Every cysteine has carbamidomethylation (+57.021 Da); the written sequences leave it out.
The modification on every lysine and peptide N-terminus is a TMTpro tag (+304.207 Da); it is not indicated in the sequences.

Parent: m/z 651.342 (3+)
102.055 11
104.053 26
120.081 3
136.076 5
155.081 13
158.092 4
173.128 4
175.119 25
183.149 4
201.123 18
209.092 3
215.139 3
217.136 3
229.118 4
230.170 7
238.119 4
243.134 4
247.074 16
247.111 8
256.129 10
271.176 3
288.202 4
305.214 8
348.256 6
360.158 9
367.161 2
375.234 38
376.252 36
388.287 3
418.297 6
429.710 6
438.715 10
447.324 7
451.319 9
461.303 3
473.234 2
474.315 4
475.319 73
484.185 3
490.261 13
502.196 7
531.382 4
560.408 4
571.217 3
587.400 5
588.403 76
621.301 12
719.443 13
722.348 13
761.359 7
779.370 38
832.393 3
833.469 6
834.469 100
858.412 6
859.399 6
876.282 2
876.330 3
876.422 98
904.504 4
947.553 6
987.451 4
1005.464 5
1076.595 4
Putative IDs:
1. AVLMDLEPGTMDSLR: tentative
2. AVLMDLEPGTMDSIR: tentative
Fragment matches, taking the likeliest candidate:
102.06 Imm-E
104.05 Imm-M
155.08 int PG
158.09 y1-NH3
173.13 int SL-CO
175.12 y1
201.12 int SL
215.14 int LE-CO
229.12 int DL
238.12 int PGT-H2O
243.13 int LE
247.07 int MD
256.13 int PGT
271.18 y2-NH3
288.20 y2
305.21 whole tag
348.26 a1
360.16 int LMD
375.23 y3
376.25 b1
429.71 y8-H2O++
438.72 y8++
447.32 a2
473.23 y4-NH3
475.32 b2
490.26 y4
502.20 int PGTMD
560.41 a3
588.40 b3
621.30 y5
719.44 b4
722.35 y6
761.36 y7-H2O
779.37 y7
834.47 b5
858.41 y8-H2O
859.40 y8-NH3
876.42 y8
947.55 b6
987.45 y9-H2O
1005.46 y9
1076.60 b7

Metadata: The sample was obtained from Arabidopsis thaliana. Conditions of this sample: material: seedlings; medium: MS solid medium. Cleavage enzyme: trypsin. Setup: Q Exactive HF, HCD.